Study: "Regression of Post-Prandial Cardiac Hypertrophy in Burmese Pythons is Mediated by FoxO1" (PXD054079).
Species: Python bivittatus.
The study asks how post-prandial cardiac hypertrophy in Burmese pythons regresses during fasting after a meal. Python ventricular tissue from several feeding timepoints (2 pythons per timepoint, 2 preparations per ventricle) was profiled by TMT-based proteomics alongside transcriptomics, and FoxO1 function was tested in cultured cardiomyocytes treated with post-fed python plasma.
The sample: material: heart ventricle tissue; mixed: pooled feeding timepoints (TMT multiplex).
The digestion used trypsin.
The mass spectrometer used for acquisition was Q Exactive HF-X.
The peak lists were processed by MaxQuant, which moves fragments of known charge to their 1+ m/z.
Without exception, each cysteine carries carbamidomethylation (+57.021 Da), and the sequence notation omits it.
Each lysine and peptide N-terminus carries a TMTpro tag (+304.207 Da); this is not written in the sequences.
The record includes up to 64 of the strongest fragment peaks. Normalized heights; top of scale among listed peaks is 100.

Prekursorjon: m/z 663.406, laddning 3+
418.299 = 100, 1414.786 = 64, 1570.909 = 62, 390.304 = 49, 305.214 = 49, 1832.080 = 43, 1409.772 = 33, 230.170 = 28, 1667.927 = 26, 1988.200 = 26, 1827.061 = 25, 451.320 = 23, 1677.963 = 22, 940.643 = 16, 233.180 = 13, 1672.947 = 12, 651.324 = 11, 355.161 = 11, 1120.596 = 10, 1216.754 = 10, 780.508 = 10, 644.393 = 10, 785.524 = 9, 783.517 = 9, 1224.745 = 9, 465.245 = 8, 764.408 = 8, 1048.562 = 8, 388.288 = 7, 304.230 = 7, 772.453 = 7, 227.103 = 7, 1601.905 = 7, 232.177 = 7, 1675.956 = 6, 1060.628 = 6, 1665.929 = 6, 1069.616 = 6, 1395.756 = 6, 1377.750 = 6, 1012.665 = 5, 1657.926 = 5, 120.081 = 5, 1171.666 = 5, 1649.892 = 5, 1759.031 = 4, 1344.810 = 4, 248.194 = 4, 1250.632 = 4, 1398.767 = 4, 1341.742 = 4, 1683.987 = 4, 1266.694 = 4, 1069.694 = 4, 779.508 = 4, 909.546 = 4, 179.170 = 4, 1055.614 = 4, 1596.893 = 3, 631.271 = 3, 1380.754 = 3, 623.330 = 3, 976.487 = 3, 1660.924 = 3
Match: LPEQFEGKK
Match confidence: 0.99
Modifications: only the fixed ones
Chemical formula: C73[13C]21H153N15[15N]6O24
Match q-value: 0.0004
Species: Python bivittatus
Fragment ions: {"120.081": "immonium F", "305.214": "tag ion", "355.161": "int. PEQ", "390.304": "a1", "418.299": "b1", "451.320": "y1", "631.271": "int. PEQFE", "644.393": "b3", "772.453": "b4", "940.643": "y3", "1048.562": "b6", "1069.694": "y4", "1216.754": "y5", "1344.810": "y6", "1570.909": "y8", "1988.200": "p"}